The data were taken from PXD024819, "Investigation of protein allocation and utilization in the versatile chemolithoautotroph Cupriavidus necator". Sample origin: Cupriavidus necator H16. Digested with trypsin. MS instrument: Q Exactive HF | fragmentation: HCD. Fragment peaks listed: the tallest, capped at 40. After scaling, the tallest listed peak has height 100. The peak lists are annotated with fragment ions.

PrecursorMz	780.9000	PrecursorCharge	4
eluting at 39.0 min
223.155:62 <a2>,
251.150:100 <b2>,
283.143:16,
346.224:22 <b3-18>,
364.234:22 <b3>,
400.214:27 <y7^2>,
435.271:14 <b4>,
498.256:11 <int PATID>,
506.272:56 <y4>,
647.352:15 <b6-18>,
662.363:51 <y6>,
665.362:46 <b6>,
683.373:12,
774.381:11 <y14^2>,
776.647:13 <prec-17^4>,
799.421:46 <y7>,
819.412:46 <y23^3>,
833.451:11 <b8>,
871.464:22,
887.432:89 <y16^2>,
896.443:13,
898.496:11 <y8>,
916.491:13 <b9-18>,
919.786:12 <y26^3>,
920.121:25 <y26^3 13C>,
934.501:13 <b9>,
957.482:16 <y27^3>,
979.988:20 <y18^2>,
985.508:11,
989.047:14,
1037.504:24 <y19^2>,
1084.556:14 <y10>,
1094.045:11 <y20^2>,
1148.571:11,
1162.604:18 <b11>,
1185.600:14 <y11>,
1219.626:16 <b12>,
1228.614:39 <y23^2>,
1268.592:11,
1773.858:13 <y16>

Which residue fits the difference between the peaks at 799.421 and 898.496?
The difference is 99.075, which corresponds to valine (V), residue mass 99.068.

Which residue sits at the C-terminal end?
Arginine, i.e. R.

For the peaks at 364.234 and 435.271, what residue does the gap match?
The interval measures 71.037 and matches alanine (A), residue mass 71.037.

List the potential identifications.
HLIATEPATIDGKPESQFTGEVHGVPSFR (prob. 99%)

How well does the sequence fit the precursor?
Compared with the calculated m/z (780.8992), the error amounts to +1.1 ppm.

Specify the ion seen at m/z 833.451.
That's b8 at m/z 833.451, in other words the first 8 residues (HLIATEPA), charge 1+.

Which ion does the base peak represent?
Assignment for m/z 251.150: b2, i.e. the first 2 residues (HL), charge 1+.